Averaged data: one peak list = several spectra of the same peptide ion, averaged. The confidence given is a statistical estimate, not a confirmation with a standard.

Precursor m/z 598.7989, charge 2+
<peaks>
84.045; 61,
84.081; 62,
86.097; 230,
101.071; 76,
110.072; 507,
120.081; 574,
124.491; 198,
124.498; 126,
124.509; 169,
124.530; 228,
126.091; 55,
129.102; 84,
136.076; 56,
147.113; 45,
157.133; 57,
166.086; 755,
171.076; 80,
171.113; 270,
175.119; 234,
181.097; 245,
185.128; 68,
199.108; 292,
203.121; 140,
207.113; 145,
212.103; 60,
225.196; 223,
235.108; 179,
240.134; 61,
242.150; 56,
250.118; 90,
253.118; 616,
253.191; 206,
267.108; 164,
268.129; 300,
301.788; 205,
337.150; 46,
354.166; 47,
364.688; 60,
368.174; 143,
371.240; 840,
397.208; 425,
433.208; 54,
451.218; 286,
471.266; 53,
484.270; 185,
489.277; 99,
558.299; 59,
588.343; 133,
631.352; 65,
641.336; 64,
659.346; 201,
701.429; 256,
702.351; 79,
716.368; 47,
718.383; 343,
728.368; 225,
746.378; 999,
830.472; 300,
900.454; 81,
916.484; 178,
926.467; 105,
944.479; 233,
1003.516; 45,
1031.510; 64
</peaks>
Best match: RISNSTSPTSF [0.99]
Elemental formula: C50H81N15O19
Calculated mass: 1195.5833 Da
Explained intensity: 43%
Cleavages seen: 7 of 10
Stretches of unproven order: R1-N4
Peak labels:
Imm-L/I	86.097
Imm-F	120.081
y1	166.086
y2-H2O	235.108
y2	253.118
y3	354.166
b7-H2O^2	364.688
y4-H2O	433.208
y4	451.218
b4	471.266
b5	558.299
a6	631.352
b6-H2O	641.336
b6	659.346
a7	718.383
b7-H2O	728.368
b7	746.378
a9	916.484
b9-H2O	926.467
b9	944.479
a10	1003.516
b10	1031.510

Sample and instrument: The sample was sourced from Escherichia coli. The spectra were recorded with HCD fragmentation.